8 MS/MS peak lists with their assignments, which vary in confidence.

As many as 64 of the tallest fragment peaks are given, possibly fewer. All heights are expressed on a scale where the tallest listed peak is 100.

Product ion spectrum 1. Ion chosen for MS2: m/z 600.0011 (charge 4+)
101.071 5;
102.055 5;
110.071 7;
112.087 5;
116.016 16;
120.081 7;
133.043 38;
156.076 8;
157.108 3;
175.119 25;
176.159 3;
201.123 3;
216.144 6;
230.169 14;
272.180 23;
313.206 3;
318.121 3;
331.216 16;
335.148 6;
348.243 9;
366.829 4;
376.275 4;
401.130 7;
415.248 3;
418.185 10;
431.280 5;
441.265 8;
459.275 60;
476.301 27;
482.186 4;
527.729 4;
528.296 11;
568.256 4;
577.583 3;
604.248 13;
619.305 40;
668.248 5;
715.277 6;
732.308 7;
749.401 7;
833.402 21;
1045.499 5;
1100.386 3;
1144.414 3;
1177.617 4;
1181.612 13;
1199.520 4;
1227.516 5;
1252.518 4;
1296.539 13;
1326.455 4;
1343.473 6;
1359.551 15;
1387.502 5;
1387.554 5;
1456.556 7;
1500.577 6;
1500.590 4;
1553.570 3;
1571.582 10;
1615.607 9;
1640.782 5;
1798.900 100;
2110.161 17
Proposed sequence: [TMT6plex]-TQC[Carbamidomethyl]VDINEC[Carbamidomethyl]LTQGEM[Oxidation]C[Carbamidomethyl]R with a calcium ion in place of two protons (+37.947 Da); the site is not settled, probability 90%
Peak assignments:
101.071 5 immonium Q;
102.055 5 immonium E;
110.071 7 ?;
112.087 5 immonium R-NH3;
116.016 16 ?;
120.081 7 ?;
133.043 38 immonium C(cam);
156.076 8 ?;
157.108 3 y1-H2O;
175.119 25 y1;
176.159 3 ?;
201.123 3 ?;
216.144 6 ?;
230.169 14 whole tag;
272.180 23 ?;
313.206 3 ?;
318.121 3 y2-NH3;
331.216 16 b1;
335.148 6 y2;
348.243 9 ?;
366.829 4 ?;
376.275 4 ?;
401.130 7 ?;
415.248 3 ?;
418.185 10 y3-CH4SO;
431.280 5 a2;
441.265 8 b2-H2O;
459.275 60 b2;
476.301 27 ?;
482.186 4 y3;
527.729 4 ?;
528.296 11 ?;
568.256 4 ?;
577.583 3 ?;
604.248 13 y5-CH4SO;
619.305 40 b3;
668.248 5 y5;
715.277 6 ?;
732.308 7 y6-CH4SO;
749.401 7 ?;
833.402 21 b5;
1045.499 5 ?;
1100.386 3 ?;
1144.414 3 ?;
1177.617 4 ?;
1181.612 13 ?;
1199.520 4 a8;
1227.516 5 b8;
1252.518 4 ?;
1296.539 13 ?;
1326.455 4 ?;
1343.473 6 ?;
1359.551 15 a9;
1387.502 5 y11-CH4SO;
1387.554 5 b9;
1456.556 7 ?;
1500.577 6 ?;
1500.590 4 y12-CH4SO;
1553.570 3 ?;
1571.582 10 ?;
1615.607 9 y13-CH4SO;
1640.782 5 ?;
1798.900 100 ?;
2110.161 17 ?

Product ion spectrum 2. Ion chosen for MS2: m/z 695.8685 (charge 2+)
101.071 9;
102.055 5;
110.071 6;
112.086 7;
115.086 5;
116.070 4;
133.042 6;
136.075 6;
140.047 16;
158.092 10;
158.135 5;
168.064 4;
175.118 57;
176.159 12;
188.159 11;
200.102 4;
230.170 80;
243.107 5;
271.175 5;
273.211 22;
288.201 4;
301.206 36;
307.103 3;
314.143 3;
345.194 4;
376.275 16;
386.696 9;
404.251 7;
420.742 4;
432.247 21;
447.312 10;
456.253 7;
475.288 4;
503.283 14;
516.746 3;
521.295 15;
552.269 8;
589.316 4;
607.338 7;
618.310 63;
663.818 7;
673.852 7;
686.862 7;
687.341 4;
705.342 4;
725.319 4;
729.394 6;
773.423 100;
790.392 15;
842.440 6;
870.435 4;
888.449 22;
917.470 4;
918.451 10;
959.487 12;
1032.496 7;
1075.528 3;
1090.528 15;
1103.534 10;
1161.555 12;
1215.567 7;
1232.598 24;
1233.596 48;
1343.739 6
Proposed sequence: [TMT6plex]-AMAN[Deamidated]TAQNALR, probability 99%
Modifications: a TMT 6/10/11-plex tag on the N-terminus and deamidation on N4 | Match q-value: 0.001
Peak assignments:
101.071 9 immonium Q;
102.055 5 ?;
110.071 6 ?;
112.086 7 immonium R-NH3;
115.086 5 ?;
116.070 4 ?;
133.042 6 ?;
136.075 6 ?;
140.047 16 ?;
158.092 10 y1-NH3;
158.135 5 ?;
168.064 4 ?;
175.118 57 y1;
176.159 12 ?;
188.159 11 ?;
200.102 4 internal AQ;
230.170 80 whole tag;
243.107 5 internal QN;
271.175 5 y2-NH3;
273.211 22 a1;
288.201 4 y2;
301.206 36 b1;
307.103 3 ?;
314.143 3 internal AQN;
345.194 4 ?;
376.275 16 ?;
386.696 9 ?;
404.251 7 a2;
420.742 4 ?;
432.247 21 b2;
447.312 10 ?;
456.253 7 y4-NH3;
475.288 4 a3;
503.283 14 b3;
516.746 3 ?;
521.295 15 ?;
552.269 8 ?;
589.316 4 ?;
607.338 7 ?;
618.310 63 b4;
663.818 7 ?;
673.852 7 ?;
686.862 7 parent-H2O 2+;
687.341 4 ?;
705.342 4 ?;
725.319 4 ?;
729.394 6 ?;
773.423 100 y7;
790.392 15 b6;
842.440 6 ?;
870.435 4 y8-H2O;
888.449 22 y8;
917.470 4 ?;
918.451 10 b7;
959.487 12 y9;
1032.496 7 b8;
1075.528 3 ?;
1090.528 15 y10;
1103.534 10 b9;
1161.555 12 ?;
1215.567 7 ?;
1232.598 24 ?;
1233.596 48 ?;
1343.739 6 ?

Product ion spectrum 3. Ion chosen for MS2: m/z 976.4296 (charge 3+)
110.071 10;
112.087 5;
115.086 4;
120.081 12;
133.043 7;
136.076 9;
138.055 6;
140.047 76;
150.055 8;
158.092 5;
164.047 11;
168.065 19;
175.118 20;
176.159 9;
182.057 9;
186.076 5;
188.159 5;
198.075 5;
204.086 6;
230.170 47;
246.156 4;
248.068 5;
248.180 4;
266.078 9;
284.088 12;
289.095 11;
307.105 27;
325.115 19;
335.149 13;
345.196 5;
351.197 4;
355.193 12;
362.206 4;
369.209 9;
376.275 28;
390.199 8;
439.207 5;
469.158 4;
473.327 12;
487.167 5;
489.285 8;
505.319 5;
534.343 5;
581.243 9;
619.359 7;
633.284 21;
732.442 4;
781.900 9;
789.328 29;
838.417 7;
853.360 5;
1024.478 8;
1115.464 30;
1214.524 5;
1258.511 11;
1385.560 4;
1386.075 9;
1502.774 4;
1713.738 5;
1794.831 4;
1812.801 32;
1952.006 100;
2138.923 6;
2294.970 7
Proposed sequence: [TMT6plex]-C[Carbamidomethyl]QDGYFDVPW[Oxidation]RPADADNPNEC[Carbamidomethyl]R, probability 20%; [TMT6plex]-C[Carbamidomethyl]QDGYFDVP[Oxidation]WRPADADNPNEC[Carbamidomethyl]R, probability 15%; something unlisted, probability 65%
Peak assignments (first sequence):
110.071 10 ?;
112.087 5 immonium R-NH3;
115.086 4 ?;
120.081 12 immonium F;
133.043 7 immonium C(cam);
136.076 9 immonium Y;
138.055 6 ?;
140.047 76 ?;
150.055 8 ?;
158.092 5 y1-NH3;
164.047 11 ?;
168.065 19 ?;
175.118 20 y1;
176.159 9 ?;
182.057 9 ?;
186.076 5 ?;
188.159 5 ?;
198.075 5 ?;
204.086 6 ?;
230.170 47 whole tag;
246.156 4 ?;
248.068 5 ?;
248.180 4 ?;
266.078 9 ?;
284.088 12 ?;
289.095 11 ?;
307.105 27 ?;
325.115 19 ?;
335.149 13 y2;
345.196 5 ?;
351.197 4 ?;
355.193 12 ?;
362.206 4 a1;
369.209 9 ?;
376.275 28 ?;
390.199 8 b1;
439.207 5 ?;
469.158 4 ?;
473.327 12 ?;
487.167 5 ?;
489.285 8 ?;
505.319 5 ?;
534.343 5 ?;
581.243 9 ?;
619.359 7 ?;
633.284 21 b3;
732.442 4 ?;
781.900 9 ?;
789.328 29 y6;
838.417 7 ?;
853.360 5 b5;
1024.478 8 ?;
1115.464 30 b7;
1214.524 5 b8;
1258.511 11 y11;
1385.560 4 ?;
1386.075 9 ?;
1502.774 4 ?;
1713.738 5 y14;
1794.831 4 ?;
1812.801 32 y15;
1952.006 100 ?;
2138.923 6 b16;
2294.970 7 y19

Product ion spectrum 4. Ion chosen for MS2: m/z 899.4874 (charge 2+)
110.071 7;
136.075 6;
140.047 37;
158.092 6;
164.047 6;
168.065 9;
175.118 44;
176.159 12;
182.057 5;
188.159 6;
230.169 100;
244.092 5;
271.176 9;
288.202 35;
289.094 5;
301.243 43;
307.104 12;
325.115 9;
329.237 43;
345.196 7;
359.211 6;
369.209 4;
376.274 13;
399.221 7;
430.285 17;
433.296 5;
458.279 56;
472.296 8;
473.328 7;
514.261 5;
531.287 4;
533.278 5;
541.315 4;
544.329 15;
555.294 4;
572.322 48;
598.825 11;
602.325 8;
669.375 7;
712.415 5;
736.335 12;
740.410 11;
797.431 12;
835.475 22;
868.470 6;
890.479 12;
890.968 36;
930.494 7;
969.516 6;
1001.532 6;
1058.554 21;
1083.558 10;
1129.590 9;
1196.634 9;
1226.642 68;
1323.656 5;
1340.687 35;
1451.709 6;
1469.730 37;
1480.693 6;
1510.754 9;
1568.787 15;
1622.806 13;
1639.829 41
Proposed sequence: [TMT6plex]-VENPAGATNLANQ[Deamidated]LR, probability 95%
Modifications: a TMT 6/10/11-plex tag on the N-terminus and deamidation on Q13 | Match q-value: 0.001
Peak assignments:
110.071 7 ?;
136.075 6 ?;
140.047 37 ?;
158.092 6 y1-NH3;
164.047 6 ?;
168.065 9 ?;
175.118 44 y1;
176.159 12 ?;
182.057 5 ?;
188.159 6 ?;
230.169 100 whole tag;
244.092 5 internal EN;
271.176 9 y2-NH3;
288.202 35 y2;
289.094 5 ?;
301.243 43 a1;
307.104 12 ?;
325.115 9 ?;
329.237 43 b1;
345.196 7 ?;
359.211 6 ?;
369.209 4 ?;
376.274 13 ?;
399.221 7 ?;
430.285 17 a2;
433.296 5 ?;
458.279 56 b2;
472.296 8 ?;
473.328 7 ?;
514.261 5 y4-NH3;
531.287 4 y4;
533.278 5 ?;
541.315 4 ?;
544.329 15 a3;
555.294 4 b3-NH3;
572.322 48 b3;
598.825 11 ?;
602.325 8 y5;
669.375 7 b4;
712.415 5 a5;
736.335 12 ?;
740.410 11 b5;
797.431 12 b6;
835.475 22 ?;
868.470 6 b7;
890.479 12 parent-H2O 2+;
890.968 36 parent-NH3 2+;
930.494 7 y8;
969.516 6 b8;
1001.532 6 y9;
1058.554 21 y10;
1083.558 10 b9;
1129.590 9 y11;
1196.634 9 b10;
1226.642 68 y12;
1323.656 5 y13-NH3;
1340.687 35 y13;
1451.709 6 y14-H2O;
1469.730 37 y14;
1480.693 6 ?;
1510.754 9 b13;
1568.787 15 ?;
1622.806 13 ?;
1639.829 41 ?

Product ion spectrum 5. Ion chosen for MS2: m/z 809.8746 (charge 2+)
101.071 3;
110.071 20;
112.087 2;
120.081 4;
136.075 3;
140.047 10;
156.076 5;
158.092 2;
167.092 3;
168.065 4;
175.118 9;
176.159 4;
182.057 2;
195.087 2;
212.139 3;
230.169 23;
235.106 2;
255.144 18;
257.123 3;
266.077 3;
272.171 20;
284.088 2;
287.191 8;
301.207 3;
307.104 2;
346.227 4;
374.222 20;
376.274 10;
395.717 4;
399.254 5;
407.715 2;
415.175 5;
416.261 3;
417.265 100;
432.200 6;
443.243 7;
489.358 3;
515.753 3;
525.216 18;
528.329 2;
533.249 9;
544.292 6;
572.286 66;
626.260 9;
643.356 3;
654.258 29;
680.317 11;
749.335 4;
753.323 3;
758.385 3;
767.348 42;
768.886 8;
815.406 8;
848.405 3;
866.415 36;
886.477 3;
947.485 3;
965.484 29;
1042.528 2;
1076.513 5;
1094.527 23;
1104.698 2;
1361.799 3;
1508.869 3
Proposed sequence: [TMT6plex]-GSC[Trioxidation]EVVSFTC[Carbamidomethyl]PR, probability 90%
Modifications: a TMT 6/10/11-plex tag on the N-terminus, trioxidation on C3 and carbamidomethylation on C10 | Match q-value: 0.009
Peak assignments:
101.071 3 ?;
110.071 20 ?;
112.087 2 immonium R-NH3;
120.081 4 immonium F;
136.075 3 ?;
140.047 10 ?;
156.076 5 ?;
158.092 2 y1-NH3;
167.092 3 ?;
168.065 4 ?;
175.118 9 y1;
176.159 4 ?;
182.057 2 ?;
195.087 2 ?;
212.139 3 ?;
230.169 23 whole tag;
235.106 2 internal SF;
255.144 18 y2-NH3;
257.123 3 ?;
266.077 3 ?;
272.171 20 y2;
284.088 2 ?;
287.191 8 b1;
301.207 3 ?;
307.104 2 ?;
346.227 4 a2;
374.222 20 b2;
376.274 10 ?;
395.717 4 ?;
399.254 5 ?;
407.715 2 ?;
415.175 5 y3-NH3;
416.261 3 ?;
417.265 100 ?;
432.200 6 y3;
443.243 7 ?;
489.358 3 ?;
515.753 3 ?;
525.216 18 b3;
528.329 2 ?;
533.249 9 y4;
544.292 6 ?;
572.286 66 ?;
626.260 9 a4;
643.356 3 ?;
654.258 29 b4;
680.317 11 y5;
749.335 4 y6-H2O;
753.323 3 b5;
758.385 3 ?;
767.348 42 y6;
768.886 8 ?;
815.406 8 ?;
848.405 3 y7-H2O;
866.415 36 y7;
886.477 3 ?;
947.485 3 ?;
965.484 29 y8;
1042.528 2 ?;
1076.513 5 y9-H2O;
1094.527 23 y9;
1104.698 2 ?;
1361.799 3 ?;
1508.869 3 ?

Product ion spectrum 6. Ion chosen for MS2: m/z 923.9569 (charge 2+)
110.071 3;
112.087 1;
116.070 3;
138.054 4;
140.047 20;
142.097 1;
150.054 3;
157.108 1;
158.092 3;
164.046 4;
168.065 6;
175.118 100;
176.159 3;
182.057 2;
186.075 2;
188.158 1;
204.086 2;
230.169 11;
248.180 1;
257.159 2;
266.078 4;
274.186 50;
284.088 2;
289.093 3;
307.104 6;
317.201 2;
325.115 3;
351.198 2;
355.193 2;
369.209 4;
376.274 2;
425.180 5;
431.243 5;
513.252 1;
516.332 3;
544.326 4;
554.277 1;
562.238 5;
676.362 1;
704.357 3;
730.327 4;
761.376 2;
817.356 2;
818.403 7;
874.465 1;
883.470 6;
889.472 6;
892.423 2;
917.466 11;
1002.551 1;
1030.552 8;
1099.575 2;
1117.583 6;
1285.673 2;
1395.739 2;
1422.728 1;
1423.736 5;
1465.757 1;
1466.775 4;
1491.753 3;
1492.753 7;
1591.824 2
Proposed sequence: [TMT6plex]-SNIC[Carbamidomethyl]GGVISPAHC[Trioxidation]VR, probability 90%
Modifications: a TMT 6/10/11-plex tag on the N-terminus, carbamidomethylation on C4 and trioxidation on C13 | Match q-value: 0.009
Peak assignments:
110.071 3 immonium H;
112.087 1 immonium R-NH3;
116.070 3 ?;
138.054 4 ?;
140.047 20 ?;
142.097 1 ?;
150.054 3 ?;
157.108 1 y1-H2O;
158.092 3 y1-NH3;
164.046 4 ?;
168.065 6 ?;
175.118 100 y1;
176.159 3 ?;
182.057 2 ?;
186.075 2 ?;
188.158 1 ?;
204.086 2 ?;
230.169 11 whole tag;
248.180 1 ?;
257.159 2 y2-NH3;
266.078 4 ?;
274.186 50 y2;
284.088 2 ?;
289.093 3 ?;
307.104 6 ?;
317.201 2 b1;
325.115 3 ?;
351.198 2 ?;
355.193 2 ?;
369.209 4 internal ISPA;
376.274 2 ?;
425.180 5 y3;
431.243 5 b2;
513.252 1 ?;
516.332 3 a3;
544.326 4 b3;
554.277 1 ?;
562.238 5 y4;
676.362 1 a4;
704.357 3 b4;
730.327 4 y6;
761.376 2 b5;
817.356 2 y7;
818.403 7 b6;
874.465 1 ?;
883.470 6 ?;
889.472 6 a7;
892.423 2 ?;
917.466 11 b7;
1002.551 1 a8;
1030.552 8 b8;
1099.575 2 b9-H2O;
1117.583 6 b9;
1285.673 2 b11;
1395.739 2 ?;
1422.728 1 b12;
1423.736 5 ?;
1465.757 1 ?;
1466.775 4 ?;
1491.753 3 ?;
1492.753 7 ?;
1591.824 2 ?

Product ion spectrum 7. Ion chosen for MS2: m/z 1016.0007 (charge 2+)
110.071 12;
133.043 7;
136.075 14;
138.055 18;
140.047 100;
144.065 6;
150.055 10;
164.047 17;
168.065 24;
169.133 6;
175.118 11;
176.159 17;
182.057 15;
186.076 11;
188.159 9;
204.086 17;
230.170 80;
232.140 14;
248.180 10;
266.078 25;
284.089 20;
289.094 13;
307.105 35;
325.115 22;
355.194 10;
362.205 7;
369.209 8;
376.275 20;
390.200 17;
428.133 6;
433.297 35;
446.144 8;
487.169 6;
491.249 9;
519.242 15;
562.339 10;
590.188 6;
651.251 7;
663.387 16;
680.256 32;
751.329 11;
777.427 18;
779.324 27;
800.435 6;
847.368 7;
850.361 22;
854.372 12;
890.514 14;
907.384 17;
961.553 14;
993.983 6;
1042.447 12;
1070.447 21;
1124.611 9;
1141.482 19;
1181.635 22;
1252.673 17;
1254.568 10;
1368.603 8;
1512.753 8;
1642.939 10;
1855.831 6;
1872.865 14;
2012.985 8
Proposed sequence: no confident match

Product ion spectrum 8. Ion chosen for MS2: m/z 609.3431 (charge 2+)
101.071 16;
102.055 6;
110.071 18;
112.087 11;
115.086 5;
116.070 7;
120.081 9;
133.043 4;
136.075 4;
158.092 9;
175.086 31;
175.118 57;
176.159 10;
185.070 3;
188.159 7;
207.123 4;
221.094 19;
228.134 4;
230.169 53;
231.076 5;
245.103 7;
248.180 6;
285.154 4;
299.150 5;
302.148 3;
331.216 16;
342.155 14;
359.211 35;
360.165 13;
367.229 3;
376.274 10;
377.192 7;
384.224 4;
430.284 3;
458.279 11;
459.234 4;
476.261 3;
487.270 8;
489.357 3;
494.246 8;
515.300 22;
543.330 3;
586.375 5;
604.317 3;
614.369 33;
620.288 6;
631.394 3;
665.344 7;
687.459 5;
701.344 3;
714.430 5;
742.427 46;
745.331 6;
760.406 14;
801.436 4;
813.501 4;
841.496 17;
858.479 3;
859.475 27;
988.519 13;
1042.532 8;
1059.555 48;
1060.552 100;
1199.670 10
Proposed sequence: [TMT6plex]-EVGVQVW[Oxidation]R, probability 90%
Modifications: a TMT 6/10/11-plex tag on the N-terminus and oxidation on W7 | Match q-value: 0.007
Peak assignments:
101.071 16 immonium Q;
102.055 6 immonium E;
110.071 18 ?;
112.087 11 immonium R-NH3;
115.086 5 ?;
116.070 7 ?;
120.081 9 ?;
133.043 4 ?;
136.075 4 ?;
158.092 9 y1-NH3;
175.086 31 ?;
175.118 57 y1;
176.159 10 ?;
185.070 3 ?;
188.159 7 ?;
207.123 4 ?;
221.094 19 ?;
228.134 4 ?;
230.169 53 whole tag;
231.076 5 ?;
245.103 7 ?;
248.180 6 ?;
285.154 4 internal GVQ;
299.150 5 ?;
302.148 3 ?;
331.216 16 a1;
342.155 14 ?;
359.211 35 b1;
360.165 13 y2-NH3;
367.229 3 ?;
376.274 10 ?;
377.192 7 y2;
384.224 4 internal VGVQ;
430.284 3 a2;
458.279 11 b2;
459.234 4 y3-NH3;
476.261 3 y3;
487.270 8 ?;
489.357 3 ?;
494.246 8 ?;
515.300 22 b3;
543.330 3 ?;
586.375 5 a4;
604.317 3 y4;
614.369 33 b4;
620.288 6 ?;
631.394 3 ?;
665.344 7 ?;
687.459 5 ?;
701.344 3 ?;
714.430 5 a5;
742.427 46 b5;
745.331 6 ?;
760.406 14 y6;
801.436 4 ?;
813.501 4 a6;
841.496 17 b6;
858.479 3 ?;
859.475 27 y7;
988.519 13 ?;
1042.532 8 ?;
1059.555 48 ?;
1060.552 100 ?;
1199.670 10 ?

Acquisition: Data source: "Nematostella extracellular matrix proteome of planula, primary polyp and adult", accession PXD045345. The sample was sourced from Nematostella vectensis. The peptides result from digestion with trypsin. Note that the instrument was Q Exactive.